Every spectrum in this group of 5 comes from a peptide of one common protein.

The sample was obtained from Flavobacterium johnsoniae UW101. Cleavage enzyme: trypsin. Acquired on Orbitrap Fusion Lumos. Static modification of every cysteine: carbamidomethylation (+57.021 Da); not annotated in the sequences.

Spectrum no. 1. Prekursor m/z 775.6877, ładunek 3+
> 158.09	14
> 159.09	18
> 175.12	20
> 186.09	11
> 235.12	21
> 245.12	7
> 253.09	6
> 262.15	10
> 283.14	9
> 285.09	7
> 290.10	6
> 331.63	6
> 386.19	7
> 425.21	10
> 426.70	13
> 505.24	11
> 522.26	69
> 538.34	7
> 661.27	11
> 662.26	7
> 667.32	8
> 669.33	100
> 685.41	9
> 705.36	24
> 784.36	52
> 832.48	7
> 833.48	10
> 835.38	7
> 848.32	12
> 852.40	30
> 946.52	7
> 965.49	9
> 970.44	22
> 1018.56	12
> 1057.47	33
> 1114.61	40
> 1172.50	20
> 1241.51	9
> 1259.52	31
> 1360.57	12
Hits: {"NAPHTLAM[+15.9949]LTSDSWDFPYSR": "99%"}
Fragment matches: y1 at 175.12, y2 at 262.15, y3 at 425.21, y4 at 522.26, y5 at 669.33, y6 at 784.36, y7 at 970.44, y8 at 1057.47, y9 at 1172.50, y10 at 1259.52, y11 at 1360.57, b2 at 186.09, b3 at 283.14, b7 at 705.36, b8 at 852.40, b8^2 at 426.70, b9 at 965.49, y2-NH3 at 245.12, y4-NH3 at 505.24, y10-H2O at 1241.51, b8-NH3 at 835.38, a2 at 158.09, internal PH at 235.12, internal SDS at 290.10, internal PHTLAM[+15.9949] at 667.32, immonium W at 159.09

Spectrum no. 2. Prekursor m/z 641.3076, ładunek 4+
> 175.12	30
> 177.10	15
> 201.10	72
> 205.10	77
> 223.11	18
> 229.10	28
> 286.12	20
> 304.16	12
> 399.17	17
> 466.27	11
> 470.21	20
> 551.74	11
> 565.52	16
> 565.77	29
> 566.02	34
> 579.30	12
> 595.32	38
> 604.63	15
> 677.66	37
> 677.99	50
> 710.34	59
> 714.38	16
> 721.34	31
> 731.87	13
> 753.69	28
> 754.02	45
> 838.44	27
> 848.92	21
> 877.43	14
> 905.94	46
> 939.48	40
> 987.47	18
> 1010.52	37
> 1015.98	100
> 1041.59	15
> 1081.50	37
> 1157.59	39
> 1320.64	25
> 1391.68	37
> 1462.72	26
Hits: {"FGVPMGYGGPHAAYFATKDEYKR": "99%"}
Fragment matches: y1 at 175.12, y3 at 466.27, y4 at 595.32, y5 at 710.34, y6 at 838.44, y7 at 939.48, y8 at 1010.52, y9 at 1157.59, y9^2 at 579.30, y10 at 1320.64, y11 at 1391.68, y12 at 1462.72, y12^2 at 731.87, y14^2 at 848.92, y15^2 at 877.43, y16^2 at 905.94, y17^2 at 987.47, y18^2 at 1015.98, y18^3 at 677.66, y19^2 at 1081.50, y19^3 at 721.34, y20^3 at 753.69, y20^4 at 565.52, b2 at 205.10, b3 at 304.16, a2 at 177.10, internal PM-CO at 201.10, internal PM at 229.10, internal PMG at 286.12, y20^4 iso1 at 565.77, y20^4 iso2 at 566.02, y18^3 iso1 at 677.99, y20^3 iso1 at 754.02

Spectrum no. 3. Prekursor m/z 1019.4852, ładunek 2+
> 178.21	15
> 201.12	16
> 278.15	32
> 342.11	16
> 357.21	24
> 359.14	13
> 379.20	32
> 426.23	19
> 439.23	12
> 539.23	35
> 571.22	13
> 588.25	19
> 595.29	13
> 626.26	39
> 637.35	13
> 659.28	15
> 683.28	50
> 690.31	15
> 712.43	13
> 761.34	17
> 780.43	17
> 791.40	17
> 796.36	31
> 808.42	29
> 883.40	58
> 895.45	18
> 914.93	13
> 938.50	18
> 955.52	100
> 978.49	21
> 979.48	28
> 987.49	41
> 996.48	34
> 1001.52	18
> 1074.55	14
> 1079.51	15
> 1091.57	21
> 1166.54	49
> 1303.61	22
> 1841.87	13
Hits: {"KDLSLNHSM[+15.9949]ISLGSCTMK": "99%"}
Fragment matches: y2 at 278.15, y3 at 379.20, y4 at 539.23, y5 at 626.26, y6 at 683.28, y7 at 796.36, y8 at 883.40, y9 at 996.48, b3 at 357.21, b7 at 808.42, b8 at 895.45, y10-CH4SO at 1079.51, y11-CH4SO at 1166.54, y12-CH4SO at 1303.61, b4-H2O at 426.23, b7-NH3 at 791.40, b10-CH4SO at 1091.57, a7 at 780.43, prec-CH4SO^2 at 987.49, internal LS at 201.12

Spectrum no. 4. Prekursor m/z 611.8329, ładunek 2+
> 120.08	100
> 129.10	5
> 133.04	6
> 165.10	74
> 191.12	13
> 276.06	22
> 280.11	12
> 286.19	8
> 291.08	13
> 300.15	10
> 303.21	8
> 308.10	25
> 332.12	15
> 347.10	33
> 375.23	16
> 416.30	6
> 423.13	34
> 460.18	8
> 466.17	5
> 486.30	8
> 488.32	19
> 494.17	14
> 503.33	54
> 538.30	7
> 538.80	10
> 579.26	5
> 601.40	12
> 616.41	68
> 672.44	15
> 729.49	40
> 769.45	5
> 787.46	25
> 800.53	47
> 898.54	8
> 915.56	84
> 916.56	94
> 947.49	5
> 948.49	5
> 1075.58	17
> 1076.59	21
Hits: {"FCDALISIRK": "99%"}
Fragment matches: y2 at 303.21, y3 at 416.30, y4 at 503.33, y5 at 616.41, y6 at 729.49, y7 at 800.53, y8 at 915.56, y9 at 1075.58, y9^2 at 538.30, b2 at 308.10, b3 at 423.13, b4 at 494.17, y1-H2O at 129.10, y2-NH3 at 286.19, y4-NH3 at 486.30, y8-NH3 at 898.54, a2 at 280.11, a4 at 466.17, internal CD at 276.06, internal DAL at 300.15, internal CDA at 347.10, internal CDAL at 460.18, immonium F at 120.08, immonium C(cam) at 133.04, y8 iso1 at 916.56, y9 iso1 at 1076.59

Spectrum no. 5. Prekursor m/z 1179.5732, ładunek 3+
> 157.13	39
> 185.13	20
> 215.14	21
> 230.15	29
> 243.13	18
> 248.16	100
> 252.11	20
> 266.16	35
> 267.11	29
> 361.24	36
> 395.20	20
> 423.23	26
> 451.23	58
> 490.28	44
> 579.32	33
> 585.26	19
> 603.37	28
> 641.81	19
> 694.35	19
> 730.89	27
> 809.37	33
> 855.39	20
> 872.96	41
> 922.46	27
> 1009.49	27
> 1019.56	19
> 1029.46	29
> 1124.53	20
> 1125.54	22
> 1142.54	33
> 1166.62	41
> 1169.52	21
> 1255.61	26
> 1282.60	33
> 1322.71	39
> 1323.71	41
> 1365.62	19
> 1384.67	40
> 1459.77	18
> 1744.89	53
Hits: {"AIEHKDDLSCLM[+15.9949]VTYPSTHGVFESSIIEITK": "99%"}
Fragment matches: y2 at 248.16, y3 at 361.24, y4 at 490.28, y5 at 603.37, y9 at 1019.56, y10 at 1166.62, y12 at 1322.71, y13 at 1459.77, y16 at 1744.89, y16^2 at 872.96, b2 at 185.13, b4 at 451.23, b5 at 579.32, b6 at 694.35, b7 at 809.37, b8 at 922.46, b9 at 1009.49, b10 at 1169.52, b10^2 at 585.26, b11 at 1282.60, b11^2 at 641.81, y2-H2O at 230.15, y22-H2O^2 at 1255.61, a2 at 157.13, a4 at 423.23, internal IT at 215.14, internal IE at 243.13, internal HK at 266.16, internal EH at 267.11, internal EHK at 395.20, y12 iso1 at 1323.71

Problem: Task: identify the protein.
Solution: Glycine dehydrogenase (decarboxylating) (gcvP, A5FMT0).

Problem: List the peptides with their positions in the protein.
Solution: FGVPMGYGGPHAAYFATKDEYKR (269-291), KDLSLNHSMISLGSCTMK (490-507), AIEHKDDLSCLMVTYPSTHGVFESSIIEITK (631-661), FCDALISIRK (861-870), NAPHTLAMLTSDSWDFPYSR (886-905).

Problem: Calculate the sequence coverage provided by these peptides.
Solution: Sequence coverage is 11% (102 of 949 residues).